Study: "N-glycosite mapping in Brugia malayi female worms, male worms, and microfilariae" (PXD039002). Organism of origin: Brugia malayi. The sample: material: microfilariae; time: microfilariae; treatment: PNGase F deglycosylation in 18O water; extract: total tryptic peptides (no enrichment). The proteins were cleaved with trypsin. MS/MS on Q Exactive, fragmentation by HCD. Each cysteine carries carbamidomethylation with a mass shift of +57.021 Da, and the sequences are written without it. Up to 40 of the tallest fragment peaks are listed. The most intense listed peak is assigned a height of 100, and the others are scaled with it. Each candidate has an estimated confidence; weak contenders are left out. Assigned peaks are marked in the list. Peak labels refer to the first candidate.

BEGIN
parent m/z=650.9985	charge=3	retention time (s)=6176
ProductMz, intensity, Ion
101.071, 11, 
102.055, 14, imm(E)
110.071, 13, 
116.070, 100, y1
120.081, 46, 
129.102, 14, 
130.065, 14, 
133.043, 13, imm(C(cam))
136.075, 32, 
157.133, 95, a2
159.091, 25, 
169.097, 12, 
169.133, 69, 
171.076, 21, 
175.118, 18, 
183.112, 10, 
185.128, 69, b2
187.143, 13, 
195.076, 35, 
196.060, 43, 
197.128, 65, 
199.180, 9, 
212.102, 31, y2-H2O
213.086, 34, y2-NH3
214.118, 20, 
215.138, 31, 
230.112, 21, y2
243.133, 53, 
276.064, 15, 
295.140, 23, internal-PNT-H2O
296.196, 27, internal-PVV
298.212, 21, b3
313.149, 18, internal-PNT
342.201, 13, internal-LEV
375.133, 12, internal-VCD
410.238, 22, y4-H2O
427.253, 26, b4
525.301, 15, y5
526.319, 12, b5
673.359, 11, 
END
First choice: AILEVCDPNTALEPVVNP
Confidence: good
Molecular formula: C85H139N21O29S | Error: -1.6 ppm | Intensity explained: 49% | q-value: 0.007 | Taxon: Brugia malayi | Measured neutral mass: 1949.974 Da